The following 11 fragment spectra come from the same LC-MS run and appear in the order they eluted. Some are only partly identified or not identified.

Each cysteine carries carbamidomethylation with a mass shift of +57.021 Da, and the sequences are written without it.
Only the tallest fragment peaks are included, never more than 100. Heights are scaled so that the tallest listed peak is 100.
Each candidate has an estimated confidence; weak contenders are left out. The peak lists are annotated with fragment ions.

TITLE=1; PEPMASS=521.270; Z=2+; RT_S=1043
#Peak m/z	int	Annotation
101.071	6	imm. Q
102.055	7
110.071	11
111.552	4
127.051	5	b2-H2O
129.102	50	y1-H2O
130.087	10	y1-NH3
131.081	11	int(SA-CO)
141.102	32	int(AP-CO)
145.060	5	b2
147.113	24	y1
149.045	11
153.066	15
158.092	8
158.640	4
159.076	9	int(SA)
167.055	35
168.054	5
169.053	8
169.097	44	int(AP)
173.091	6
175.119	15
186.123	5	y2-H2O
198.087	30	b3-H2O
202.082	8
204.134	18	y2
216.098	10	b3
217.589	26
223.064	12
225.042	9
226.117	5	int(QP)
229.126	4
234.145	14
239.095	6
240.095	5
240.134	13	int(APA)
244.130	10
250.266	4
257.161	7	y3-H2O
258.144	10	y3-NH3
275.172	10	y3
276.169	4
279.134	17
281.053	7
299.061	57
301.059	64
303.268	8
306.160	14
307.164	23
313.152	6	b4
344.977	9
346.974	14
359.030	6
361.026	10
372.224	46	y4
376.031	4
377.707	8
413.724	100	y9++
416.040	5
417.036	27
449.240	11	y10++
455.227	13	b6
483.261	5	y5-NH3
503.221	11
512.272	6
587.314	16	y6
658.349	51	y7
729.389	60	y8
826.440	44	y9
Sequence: GSAPAASQPAGK
Est. probability: 0.99
Alternative assignments: none
Mods: none | Share of listed intensity explained: 56% | Protein match: Protein bassoon (BSN, Q9UPA5) | Position in protein: 3809-3820

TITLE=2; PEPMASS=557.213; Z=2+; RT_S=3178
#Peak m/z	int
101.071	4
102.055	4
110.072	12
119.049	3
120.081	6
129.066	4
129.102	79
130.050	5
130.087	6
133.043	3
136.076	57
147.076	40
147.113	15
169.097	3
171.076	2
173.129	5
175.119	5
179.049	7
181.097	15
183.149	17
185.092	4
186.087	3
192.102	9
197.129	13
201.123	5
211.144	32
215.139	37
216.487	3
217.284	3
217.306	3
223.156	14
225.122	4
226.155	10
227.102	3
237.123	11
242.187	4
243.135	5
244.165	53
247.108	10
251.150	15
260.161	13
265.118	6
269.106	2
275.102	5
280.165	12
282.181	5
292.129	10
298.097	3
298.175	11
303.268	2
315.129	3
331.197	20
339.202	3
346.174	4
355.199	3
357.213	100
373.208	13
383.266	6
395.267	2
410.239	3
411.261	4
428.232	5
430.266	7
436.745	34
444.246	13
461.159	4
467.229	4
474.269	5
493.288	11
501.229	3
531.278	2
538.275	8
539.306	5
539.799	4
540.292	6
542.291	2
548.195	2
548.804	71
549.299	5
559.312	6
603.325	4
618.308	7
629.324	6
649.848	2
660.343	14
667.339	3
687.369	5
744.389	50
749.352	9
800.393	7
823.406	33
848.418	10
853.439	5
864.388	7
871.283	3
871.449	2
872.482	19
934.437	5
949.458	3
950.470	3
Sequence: no reliable match

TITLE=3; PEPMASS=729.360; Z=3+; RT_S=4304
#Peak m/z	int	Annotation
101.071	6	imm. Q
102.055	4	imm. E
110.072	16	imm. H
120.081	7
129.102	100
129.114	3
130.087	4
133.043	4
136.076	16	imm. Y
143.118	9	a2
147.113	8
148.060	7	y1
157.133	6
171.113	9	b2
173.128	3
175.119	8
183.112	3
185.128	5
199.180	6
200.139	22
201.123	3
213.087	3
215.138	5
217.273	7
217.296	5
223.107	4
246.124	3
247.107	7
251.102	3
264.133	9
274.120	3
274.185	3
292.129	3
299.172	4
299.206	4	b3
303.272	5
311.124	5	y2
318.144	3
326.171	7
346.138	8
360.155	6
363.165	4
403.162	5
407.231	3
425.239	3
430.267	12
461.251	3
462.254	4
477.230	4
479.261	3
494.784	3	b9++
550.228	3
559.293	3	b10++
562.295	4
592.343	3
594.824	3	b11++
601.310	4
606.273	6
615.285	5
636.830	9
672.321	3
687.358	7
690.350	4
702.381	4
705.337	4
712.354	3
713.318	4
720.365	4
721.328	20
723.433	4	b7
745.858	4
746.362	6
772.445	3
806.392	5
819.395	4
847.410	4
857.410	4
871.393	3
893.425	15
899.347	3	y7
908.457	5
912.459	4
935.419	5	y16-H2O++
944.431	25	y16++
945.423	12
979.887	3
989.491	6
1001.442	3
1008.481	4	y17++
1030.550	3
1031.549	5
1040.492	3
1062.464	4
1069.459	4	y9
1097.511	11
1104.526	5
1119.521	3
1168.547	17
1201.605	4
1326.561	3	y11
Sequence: VAKPDLVHQEAVDKEESYE
Est. probability: 0.99
Alternative assignments: none
Mods: none | Share of listed intensity explained: 20% | Protein match: Microtubule-associated protein 2 (MAP2, P11137) | Position in protein: 1114-1132

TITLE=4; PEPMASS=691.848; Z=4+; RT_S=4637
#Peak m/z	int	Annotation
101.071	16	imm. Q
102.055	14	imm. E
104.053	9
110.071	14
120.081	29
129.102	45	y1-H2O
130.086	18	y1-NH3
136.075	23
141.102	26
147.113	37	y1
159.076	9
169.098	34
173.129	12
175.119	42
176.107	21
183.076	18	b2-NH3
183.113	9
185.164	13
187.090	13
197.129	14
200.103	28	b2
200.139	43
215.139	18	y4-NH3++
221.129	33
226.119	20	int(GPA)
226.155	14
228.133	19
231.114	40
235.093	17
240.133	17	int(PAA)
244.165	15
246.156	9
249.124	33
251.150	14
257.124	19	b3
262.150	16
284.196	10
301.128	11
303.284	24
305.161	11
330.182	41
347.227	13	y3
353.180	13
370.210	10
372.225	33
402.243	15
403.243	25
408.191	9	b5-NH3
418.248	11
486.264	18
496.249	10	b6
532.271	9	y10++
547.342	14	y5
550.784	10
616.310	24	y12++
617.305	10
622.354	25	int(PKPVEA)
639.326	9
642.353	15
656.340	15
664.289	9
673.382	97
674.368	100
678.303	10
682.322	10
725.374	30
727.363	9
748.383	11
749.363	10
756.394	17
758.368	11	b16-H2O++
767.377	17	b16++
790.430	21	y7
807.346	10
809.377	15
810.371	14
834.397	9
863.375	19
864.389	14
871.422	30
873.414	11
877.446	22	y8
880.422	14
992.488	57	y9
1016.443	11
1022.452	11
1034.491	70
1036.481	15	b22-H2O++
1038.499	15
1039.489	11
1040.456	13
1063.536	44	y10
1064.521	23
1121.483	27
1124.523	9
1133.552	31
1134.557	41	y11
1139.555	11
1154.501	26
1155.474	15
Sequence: AQGPAASAEEPKPVEAPAAN(deam)SDQTVTVK
Est. probability: 0.90
Alternative assignments: none
Mods: deamidation on N20 | Share of listed intensity explained: 28% | Protein match: Brain acid soluble protein 1 (BASP1, P80723) | Position in protein: 199-226

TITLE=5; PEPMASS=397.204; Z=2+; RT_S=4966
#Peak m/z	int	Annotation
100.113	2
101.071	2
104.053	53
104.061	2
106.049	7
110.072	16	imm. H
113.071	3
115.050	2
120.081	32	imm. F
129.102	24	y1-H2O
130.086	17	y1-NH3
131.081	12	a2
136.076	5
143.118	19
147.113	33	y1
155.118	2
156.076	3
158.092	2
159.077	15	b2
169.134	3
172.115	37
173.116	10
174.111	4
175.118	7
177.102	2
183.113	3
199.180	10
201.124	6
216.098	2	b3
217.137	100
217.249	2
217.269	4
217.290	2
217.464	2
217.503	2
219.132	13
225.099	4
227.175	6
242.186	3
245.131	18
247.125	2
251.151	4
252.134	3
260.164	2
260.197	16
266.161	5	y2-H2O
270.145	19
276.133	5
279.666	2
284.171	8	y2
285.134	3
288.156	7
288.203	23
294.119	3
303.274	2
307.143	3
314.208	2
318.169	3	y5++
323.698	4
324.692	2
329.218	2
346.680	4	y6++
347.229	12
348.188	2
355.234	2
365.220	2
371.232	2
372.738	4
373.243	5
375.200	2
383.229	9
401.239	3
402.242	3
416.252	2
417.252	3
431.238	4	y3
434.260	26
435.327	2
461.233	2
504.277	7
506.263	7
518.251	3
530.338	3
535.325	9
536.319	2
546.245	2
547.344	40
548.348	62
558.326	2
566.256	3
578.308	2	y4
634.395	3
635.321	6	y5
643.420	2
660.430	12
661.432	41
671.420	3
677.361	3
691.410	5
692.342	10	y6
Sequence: TGGFFHK
Est. probability: 0.80
Alternative assignments: none

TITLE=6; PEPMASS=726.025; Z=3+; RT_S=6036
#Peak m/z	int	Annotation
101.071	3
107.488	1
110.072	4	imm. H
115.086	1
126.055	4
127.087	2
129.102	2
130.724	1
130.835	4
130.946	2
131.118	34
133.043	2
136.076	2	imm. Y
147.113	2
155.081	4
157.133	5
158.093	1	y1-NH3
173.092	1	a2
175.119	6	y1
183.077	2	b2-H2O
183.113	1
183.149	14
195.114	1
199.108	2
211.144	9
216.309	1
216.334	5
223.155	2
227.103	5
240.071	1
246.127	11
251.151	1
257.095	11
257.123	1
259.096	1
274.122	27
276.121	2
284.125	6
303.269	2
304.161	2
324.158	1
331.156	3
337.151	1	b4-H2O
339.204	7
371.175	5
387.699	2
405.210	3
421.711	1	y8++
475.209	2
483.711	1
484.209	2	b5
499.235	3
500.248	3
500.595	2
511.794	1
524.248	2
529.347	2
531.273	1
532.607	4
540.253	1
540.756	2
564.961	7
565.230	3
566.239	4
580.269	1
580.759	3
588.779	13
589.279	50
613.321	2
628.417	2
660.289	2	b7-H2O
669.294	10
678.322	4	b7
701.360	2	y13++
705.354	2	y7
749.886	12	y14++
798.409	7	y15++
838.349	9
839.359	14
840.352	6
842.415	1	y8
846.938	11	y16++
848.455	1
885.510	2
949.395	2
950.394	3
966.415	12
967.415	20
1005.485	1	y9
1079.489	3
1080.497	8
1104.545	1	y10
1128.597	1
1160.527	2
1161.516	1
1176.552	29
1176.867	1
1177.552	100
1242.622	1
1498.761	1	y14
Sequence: EAGPEPPPPLSVYHN(deam)GTGTVR
Est. probability: 0.80
Alternative assignments: none

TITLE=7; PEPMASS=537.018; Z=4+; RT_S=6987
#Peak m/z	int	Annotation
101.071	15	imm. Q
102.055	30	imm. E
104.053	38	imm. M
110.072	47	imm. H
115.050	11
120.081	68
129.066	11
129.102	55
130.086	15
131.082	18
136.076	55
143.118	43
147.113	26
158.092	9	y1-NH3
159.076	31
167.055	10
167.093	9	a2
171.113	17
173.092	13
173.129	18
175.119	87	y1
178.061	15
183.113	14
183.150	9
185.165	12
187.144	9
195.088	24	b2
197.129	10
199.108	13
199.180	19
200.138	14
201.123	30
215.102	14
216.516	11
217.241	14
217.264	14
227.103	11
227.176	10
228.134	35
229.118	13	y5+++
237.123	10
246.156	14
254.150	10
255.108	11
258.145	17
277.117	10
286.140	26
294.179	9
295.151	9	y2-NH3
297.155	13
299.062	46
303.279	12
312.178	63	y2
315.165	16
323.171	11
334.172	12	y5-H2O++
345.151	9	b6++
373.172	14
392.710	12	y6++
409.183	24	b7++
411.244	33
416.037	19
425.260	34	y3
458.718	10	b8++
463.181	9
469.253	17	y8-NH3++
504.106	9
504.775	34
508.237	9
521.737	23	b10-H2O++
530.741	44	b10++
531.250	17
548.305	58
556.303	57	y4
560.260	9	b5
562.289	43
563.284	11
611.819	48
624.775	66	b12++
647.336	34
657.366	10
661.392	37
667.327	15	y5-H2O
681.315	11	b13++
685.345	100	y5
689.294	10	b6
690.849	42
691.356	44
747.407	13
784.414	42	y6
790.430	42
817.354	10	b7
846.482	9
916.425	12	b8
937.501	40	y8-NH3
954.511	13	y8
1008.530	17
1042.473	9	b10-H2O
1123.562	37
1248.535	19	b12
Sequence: GHLDHEQVGSMGLVEMLHR
Est. probability: 0.90
Alternative assignments: none
Mods: none | Share of listed intensity explained: 39% | Protein match: WD repeat domain phosphoinositide-interacting protein 4 (WDR45, Q9Y484) | Position in protein: 41-59

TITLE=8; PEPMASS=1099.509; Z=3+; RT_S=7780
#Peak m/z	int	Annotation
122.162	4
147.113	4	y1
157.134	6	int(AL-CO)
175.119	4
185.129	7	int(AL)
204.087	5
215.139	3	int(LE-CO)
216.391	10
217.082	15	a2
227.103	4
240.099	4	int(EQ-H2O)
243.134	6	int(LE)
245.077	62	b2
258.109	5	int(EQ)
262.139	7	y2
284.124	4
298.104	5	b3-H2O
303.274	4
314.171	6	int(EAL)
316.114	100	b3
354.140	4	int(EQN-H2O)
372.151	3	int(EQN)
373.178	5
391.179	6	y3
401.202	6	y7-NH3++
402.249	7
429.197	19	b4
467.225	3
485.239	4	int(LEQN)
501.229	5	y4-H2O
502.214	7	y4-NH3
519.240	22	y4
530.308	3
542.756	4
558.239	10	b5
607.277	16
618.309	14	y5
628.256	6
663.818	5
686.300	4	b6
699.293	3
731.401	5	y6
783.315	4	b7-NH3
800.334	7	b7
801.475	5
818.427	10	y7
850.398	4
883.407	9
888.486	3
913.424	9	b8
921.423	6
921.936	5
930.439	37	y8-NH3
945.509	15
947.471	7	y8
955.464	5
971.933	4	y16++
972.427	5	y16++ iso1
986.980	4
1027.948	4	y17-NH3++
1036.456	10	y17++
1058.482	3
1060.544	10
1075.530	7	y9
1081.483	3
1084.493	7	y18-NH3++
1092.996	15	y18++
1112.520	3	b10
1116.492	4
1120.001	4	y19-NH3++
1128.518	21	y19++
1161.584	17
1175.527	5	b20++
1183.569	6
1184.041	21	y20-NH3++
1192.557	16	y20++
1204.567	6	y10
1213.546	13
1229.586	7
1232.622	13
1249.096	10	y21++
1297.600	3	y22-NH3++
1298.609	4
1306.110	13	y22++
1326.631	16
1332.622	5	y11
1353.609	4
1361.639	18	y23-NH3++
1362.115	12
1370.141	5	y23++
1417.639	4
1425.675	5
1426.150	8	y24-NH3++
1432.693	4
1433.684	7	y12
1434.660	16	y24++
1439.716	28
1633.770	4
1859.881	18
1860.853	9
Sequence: DEALEQNIQALEEN(deam)HQTQEQESLVQEDK
Est. probability: 0.70
Alternative assignments: DEALEQNIQALEENHQ(deam)TQEQESLVQEDK (0.25)
Protein match: Microtubule-associated protein 1A (MAP1A, P78559) | Position in protein: 1562-1589

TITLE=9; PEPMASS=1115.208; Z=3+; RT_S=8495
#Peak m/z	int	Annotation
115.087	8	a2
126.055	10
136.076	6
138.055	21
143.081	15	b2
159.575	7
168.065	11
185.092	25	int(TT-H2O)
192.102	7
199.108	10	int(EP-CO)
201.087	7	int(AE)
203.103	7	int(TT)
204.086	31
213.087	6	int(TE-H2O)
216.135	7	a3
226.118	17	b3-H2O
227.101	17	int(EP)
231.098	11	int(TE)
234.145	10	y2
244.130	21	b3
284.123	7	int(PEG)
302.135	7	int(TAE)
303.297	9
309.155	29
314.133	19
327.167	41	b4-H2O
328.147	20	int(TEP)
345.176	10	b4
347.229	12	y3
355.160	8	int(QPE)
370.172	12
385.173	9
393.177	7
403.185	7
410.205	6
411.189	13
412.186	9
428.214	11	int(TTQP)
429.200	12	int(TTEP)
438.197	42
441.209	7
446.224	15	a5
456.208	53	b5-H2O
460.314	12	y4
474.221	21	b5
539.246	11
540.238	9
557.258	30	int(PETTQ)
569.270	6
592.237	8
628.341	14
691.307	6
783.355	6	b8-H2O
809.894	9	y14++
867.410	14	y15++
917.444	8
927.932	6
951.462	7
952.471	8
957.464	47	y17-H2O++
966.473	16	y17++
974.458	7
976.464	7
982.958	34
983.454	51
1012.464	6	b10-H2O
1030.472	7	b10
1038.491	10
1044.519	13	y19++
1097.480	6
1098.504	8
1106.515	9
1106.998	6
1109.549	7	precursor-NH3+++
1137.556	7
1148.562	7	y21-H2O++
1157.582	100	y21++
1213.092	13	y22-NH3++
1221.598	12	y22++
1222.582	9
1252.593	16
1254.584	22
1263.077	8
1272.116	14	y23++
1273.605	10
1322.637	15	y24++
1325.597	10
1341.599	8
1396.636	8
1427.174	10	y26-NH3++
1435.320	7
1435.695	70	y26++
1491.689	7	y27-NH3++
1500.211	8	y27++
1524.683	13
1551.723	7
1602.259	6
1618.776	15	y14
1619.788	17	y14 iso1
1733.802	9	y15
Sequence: AATTEPETTQPEGVVVN(deam)GREEEQTAEEILSK
Est. probability: 0.95
Alternative assignments: none
Mods: deamidation on N17 | Share of listed intensity explained: 58% | Protein match: Beta-adducin (ADD2, P35612) | Position in protein: 634-664

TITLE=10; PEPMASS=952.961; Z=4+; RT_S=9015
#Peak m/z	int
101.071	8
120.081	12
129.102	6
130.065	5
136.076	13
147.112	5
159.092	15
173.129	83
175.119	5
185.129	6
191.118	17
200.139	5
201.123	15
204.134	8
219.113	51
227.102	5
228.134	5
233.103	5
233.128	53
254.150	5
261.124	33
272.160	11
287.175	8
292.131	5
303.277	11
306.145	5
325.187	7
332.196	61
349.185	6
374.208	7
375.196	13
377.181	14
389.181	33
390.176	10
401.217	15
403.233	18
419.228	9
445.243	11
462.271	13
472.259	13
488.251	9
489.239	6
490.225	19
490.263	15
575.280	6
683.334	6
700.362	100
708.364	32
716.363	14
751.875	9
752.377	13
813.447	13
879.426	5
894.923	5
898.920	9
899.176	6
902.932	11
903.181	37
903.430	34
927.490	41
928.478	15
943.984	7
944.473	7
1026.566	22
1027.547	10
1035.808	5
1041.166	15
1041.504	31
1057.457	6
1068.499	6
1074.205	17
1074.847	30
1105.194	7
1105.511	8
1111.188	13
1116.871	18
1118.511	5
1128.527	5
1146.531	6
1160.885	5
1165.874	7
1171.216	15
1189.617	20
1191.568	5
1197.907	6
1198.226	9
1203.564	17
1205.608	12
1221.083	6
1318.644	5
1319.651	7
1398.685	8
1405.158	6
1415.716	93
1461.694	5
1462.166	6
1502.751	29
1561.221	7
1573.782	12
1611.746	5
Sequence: no confident match

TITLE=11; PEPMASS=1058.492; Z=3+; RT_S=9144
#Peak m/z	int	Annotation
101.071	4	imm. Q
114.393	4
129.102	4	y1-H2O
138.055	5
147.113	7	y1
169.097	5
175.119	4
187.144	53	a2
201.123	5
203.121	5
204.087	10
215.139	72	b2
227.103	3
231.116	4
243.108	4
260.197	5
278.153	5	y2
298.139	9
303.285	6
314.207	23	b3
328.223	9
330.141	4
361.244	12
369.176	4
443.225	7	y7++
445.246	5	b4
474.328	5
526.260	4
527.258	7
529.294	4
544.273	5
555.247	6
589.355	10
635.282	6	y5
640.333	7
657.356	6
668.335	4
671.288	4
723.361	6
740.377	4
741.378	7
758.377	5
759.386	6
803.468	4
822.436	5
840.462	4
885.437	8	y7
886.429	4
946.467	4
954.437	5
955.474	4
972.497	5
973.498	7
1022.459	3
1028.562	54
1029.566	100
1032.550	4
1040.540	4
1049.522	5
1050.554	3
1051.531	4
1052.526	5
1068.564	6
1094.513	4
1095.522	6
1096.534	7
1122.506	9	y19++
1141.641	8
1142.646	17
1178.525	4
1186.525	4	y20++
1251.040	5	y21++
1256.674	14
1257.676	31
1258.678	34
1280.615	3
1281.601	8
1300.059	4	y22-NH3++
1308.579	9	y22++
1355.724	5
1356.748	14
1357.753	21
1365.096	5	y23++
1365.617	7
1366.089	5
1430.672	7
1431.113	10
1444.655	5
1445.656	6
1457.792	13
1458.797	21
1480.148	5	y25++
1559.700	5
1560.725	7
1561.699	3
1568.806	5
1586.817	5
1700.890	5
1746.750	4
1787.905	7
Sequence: TLVMLDEQGEQLDRVEEGMN(deam)HINQDMK
Est. probability: 0.85
Alternative assignments: TLVMLDEQGEQ(deam)LDRVEEGMNHINQDMK (0.05)
Mods: deamidation on N20 | Share of listed intensity explained: 25% | Protein match: Isoform 2 of Synaptosomal-associated protein 25 (SNAP25, P60880-2) | Position in protein: 46-72

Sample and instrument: Species: Homo sapiens. Conditions of this sample: material: brain tissue; clinical group: idiopathic Parkinson's disease. Protein digestion was performed with trypsin. MS/MS on Q Exactive HF, fragmentation by HCD.